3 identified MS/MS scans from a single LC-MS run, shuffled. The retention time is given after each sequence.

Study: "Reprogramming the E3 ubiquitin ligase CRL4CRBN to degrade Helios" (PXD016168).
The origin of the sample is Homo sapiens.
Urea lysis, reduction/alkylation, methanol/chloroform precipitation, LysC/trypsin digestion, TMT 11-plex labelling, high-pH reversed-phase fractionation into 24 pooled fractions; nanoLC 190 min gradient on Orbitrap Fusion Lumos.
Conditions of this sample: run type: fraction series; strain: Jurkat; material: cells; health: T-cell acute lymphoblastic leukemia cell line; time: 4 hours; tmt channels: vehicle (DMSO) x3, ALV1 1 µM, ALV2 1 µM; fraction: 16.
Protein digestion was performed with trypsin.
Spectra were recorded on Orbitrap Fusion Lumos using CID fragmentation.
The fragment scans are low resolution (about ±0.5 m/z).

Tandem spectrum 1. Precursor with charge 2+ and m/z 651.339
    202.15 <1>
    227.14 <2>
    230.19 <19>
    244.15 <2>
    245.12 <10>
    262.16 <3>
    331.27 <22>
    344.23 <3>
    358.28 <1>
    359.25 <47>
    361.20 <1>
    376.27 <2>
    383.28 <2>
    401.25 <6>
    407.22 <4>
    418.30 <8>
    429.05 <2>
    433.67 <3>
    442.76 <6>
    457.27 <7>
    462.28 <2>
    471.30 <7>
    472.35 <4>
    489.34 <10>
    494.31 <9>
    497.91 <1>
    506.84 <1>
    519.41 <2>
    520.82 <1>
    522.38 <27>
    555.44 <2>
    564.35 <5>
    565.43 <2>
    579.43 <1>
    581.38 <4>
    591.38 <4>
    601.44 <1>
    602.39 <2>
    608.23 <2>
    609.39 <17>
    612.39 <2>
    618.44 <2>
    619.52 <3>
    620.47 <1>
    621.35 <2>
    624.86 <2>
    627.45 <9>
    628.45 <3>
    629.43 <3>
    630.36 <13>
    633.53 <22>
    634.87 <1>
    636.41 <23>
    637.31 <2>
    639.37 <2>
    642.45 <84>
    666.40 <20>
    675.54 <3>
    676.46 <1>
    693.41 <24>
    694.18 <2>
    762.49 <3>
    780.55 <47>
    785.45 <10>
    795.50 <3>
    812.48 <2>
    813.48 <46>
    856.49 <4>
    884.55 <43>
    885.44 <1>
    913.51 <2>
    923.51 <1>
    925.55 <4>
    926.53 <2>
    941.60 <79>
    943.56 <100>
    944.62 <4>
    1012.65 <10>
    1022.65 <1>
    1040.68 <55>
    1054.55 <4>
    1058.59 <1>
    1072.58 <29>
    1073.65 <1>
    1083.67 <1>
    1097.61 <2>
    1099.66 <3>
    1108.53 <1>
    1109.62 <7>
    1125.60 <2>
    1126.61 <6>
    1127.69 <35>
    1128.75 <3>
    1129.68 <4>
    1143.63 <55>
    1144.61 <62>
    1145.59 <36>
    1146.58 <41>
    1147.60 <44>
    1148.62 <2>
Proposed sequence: (+229.16)-EYSGFAGVSR
Posterior probability: 99%
Lower-ranked matches: nothing close
Fragment matches: 245.12 (y2-NH3 or y5++) | 262.16 (y2) | 331.27 (a1) | 344.23 (y3-NH3) | 359.25 (b1) | 401.25 (y4-NH3) | 418.30 (y4) | 471.30 (y5-H2O) | 489.34 (y5) | 494.31 (a2) | 522.38 (b2) | 581.38 (a3) | 591.38 (b3-H2O) | 609.39 (b3) | 636.41 (y6) | 637.31 (y6 iso1) | 642.45 (parent-H2O++) | 666.40 (b4) | 675.54 (y7-H2O) | 693.41 (y7) | 762.49 (y8-H2O) | 780.55 (y8) | 785.45 (a5) | 795.50 (b5-H2O) | 813.48 (b5) | 856.49 (a6) | 884.55 (b6) | 885.44 (b6 iso1) | 925.55 (y9-H2O) | 941.60 (b7) | 943.56 (y9) | 944.62 (y9 iso1) | 1012.65 (a8) | 1040.68 (b8) | 1099.66 (a9) | 1109.62 (b9-H2O) | 1127.69 (b9) | 1128.75 (b9 iso1)
RT (min): 45.4

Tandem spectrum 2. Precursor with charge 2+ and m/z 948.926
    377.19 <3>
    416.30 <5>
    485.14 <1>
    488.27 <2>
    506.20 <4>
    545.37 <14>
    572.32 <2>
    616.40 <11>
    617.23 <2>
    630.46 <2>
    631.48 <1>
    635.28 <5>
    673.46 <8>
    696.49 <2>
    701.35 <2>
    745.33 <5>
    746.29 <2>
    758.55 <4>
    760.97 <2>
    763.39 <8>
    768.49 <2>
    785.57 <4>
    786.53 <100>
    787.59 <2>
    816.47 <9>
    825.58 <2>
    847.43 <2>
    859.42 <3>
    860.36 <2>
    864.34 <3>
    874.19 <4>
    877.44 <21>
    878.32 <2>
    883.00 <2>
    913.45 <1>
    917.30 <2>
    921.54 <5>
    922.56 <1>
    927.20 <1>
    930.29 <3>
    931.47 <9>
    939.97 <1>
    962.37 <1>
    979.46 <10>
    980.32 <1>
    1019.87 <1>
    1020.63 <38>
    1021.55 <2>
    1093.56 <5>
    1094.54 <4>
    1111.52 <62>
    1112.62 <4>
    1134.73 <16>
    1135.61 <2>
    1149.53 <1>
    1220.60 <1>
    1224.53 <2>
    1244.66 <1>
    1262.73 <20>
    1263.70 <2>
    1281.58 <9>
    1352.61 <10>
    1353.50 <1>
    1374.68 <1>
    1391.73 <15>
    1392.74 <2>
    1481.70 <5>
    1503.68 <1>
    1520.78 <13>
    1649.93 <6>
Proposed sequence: (+229.16)-WEAGIYANQEEEDN
Posterior probability: 99%
Lower-ranked matches: nothing close
Fragment matches: 377.19 (y3) | 416.30 (b1) | 506.20 (y4) | 545.37 (b2) | 616.40 (b3) | 635.28 (y5) | 673.46 (b4) | 745.33 (y6-H2O) | 758.55 (a5) | 763.39 (y6) | 768.49 (b5-H2O) | 786.53 (b5) | 787.59 (b5 iso1) | 859.42 (y7-H2O) | 877.44 (y7) | 878.32 (y7 iso1) | 921.54 (a6) | 931.47 (y8-NH3 or b6-H2O) | 1020.63 (b7) | 1021.55 (b7 iso1) | 1093.56 (y9-H2O) | 1111.52 (y9) | 1112.62 (y9 iso1) | 1134.73 (b8) | 1135.61 (b8 iso1) | 1224.53 (y10) | 1262.73 (b9) | 1281.58 (y11) | 1352.61 (y12) | 1353.50 (y12 iso1) | 1391.73 (b10) | 1392.74 (b10 iso1) | 1481.70 (y13) | 1520.78 (b11) | 1649.93 (b12)
RT (min): 96.6

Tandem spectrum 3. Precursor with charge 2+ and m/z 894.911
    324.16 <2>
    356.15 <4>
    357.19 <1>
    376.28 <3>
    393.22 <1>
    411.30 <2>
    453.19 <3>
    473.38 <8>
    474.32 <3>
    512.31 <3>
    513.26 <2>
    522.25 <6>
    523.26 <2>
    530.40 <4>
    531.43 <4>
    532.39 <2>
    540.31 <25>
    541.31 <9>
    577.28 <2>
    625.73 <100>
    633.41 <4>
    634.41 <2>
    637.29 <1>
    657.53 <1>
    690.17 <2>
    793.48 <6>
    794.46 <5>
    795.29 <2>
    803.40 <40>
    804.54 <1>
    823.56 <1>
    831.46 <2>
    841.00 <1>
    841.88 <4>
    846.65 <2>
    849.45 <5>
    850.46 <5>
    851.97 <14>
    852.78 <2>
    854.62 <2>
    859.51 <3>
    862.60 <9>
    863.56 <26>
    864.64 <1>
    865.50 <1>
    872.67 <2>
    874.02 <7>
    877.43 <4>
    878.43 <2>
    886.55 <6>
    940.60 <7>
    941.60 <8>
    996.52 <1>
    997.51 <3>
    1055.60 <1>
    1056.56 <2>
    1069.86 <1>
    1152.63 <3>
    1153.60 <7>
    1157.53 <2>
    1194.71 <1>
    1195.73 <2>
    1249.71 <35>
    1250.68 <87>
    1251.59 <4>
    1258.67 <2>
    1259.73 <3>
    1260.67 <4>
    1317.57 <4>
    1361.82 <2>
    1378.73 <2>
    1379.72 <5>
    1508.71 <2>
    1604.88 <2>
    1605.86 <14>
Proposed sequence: SPPEEPPDFC(+57.02)C(+57.02)PK(+229.16)
Posterior probability: 99%
Lower-ranked matches: nothing close
Fragment matches: 376.28 (y1) | 411.30 (b4) | 473.38 (y2) | 474.32 (y2 iso1) | 512.31 (a5) | 522.25 (b5-H2O) | 540.31 (b5) | 541.31 (b5 iso1) | 625.73 (y8++) | 633.41 (y3) | 634.41 (y3 iso1) | 793.48 (y4) | 831.46 (b8-H2O) | 849.45 (b8) | 940.60 (y5) | 996.52 (b9) | 1152.63 (y7) | 1249.71 (y8) | 1378.73 (y9)
RT (min): 55.1